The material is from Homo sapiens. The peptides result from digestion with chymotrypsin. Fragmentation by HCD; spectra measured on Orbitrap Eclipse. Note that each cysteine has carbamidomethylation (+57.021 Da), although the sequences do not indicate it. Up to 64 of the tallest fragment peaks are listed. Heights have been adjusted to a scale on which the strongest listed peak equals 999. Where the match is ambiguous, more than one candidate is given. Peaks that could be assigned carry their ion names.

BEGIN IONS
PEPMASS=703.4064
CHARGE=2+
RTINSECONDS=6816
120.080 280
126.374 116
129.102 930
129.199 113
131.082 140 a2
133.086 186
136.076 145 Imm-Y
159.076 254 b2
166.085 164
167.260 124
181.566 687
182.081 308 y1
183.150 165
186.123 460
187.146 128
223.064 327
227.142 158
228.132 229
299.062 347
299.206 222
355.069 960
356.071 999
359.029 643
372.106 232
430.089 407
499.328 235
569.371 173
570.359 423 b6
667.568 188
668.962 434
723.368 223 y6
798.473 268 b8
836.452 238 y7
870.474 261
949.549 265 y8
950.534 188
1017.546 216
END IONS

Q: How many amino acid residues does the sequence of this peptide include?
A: Length: 13 residues.

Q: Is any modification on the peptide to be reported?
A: None to report.

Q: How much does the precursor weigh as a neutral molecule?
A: Multiplying (m/z − 1.00728) by 2 gives a neutral mass of 1404.798 Da.

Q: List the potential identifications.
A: SALGKLLDKVQAY
Est. probability: 99%

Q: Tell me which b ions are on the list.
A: b2, b6 and b8.